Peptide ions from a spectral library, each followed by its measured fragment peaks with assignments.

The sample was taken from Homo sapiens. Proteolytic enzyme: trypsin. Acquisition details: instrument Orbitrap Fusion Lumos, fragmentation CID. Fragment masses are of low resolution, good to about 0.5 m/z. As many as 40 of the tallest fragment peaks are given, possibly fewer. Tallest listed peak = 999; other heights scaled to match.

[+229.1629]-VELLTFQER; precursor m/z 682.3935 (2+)
230.19 = 222
329.23 = 243 (b1+)
414.33 = 386
458.31 = 653 (b2+)
518.97 = 280
544.38 = 258
565.03 = 307
571.42 = 583 (b3+)
572.60 = 515
634.06 = 957
660.52 = 283
664.86 = 333
665.62 = 227
671.71 = 330
673.58 = 545 (p-H2O++)
690.39 = 310
741.31 = 184
746.78 = 675
785.44 = 659 (b5+)
793.47 = 287 (y6+)
820.29 = 999
821.01 = 369
827.47 = 673
828.44 = 316
901.76 = 414
902.62 = 243
906.66 = 513 (y7+)
932.69 = 177 (b6+)
950.31 = 736
951.01 = 326
957.19 = 439
1035.70 = 793 (y8+)
1060.64 = 327 (b7+)
1134.66 = 217
1189.84 = 438 (b8+)
1205.72 = 370
1206.70 = 367
1207.81 = 201
1208.70 = 280
1209.75 = 326
Certainty: 99%